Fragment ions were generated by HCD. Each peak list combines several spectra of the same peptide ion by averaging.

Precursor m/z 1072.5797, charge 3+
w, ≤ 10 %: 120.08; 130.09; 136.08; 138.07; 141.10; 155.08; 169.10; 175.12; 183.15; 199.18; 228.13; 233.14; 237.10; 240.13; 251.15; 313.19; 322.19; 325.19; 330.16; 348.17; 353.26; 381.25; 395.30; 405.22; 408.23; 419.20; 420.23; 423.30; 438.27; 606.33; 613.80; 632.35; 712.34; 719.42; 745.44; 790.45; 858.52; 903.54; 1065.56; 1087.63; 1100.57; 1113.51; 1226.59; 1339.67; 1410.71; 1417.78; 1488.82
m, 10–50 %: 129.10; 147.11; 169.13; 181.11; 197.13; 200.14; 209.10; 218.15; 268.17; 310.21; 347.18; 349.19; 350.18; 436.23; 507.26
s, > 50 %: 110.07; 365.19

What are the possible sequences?
NLHAPVIIAGTPGTFTHAGTENLLALVSAMAK
Reliability: confident, 99%

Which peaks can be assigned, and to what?
110.07  immonium H
120.08  immonium F
129.10  y_1-H2O
130.09  y_1-NH3
141.10  internal AP-CO
147.11  y_1
155.08  internal PG
169.10  internal AP
169.13  internal PV-CO
181.11  internal HA-CO
197.13  internal PV
200.14  a_2
209.10  internal HA
218.15  y_2
228.13  b_2
251.15  internal LH
268.17  internal APV
310.21  internal PVI
322.19  internal LHA
347.18  b_3-H2O
348.17  b_3-NH3
349.19  y_3
365.19  b_3
381.25  internal APVI
405.22  internal HAPV
408.23  a_4
419.20  b_4-NH3
420.23  y_4
423.30  internal PVII
436.23  b_4
507.26  y_5
606.33  y_6
632.35  b_6
719.42  y_7
745.44  b_7
790.45  y_8
858.52  b_8
903.54  y_9
1087.63  b_11
1100.57  b_22(2+)
1417.78  y_14
1488.82  y_15

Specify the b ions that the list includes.
b2, b3, b4, b6, b7, b8, b11 and b22.

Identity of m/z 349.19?
The ion at m/z 349.19 is y_3, corresponding to the last 3 residues (MAK), charge 1+.

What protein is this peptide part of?
D-tagatose-1,6-bisphosphate aldolase subunit GatY (gatY, P0C8J6), residues 40 to 71.

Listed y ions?
y1, y2, y3, y4, y5, y6, y7, y8, y9, y14 and y15.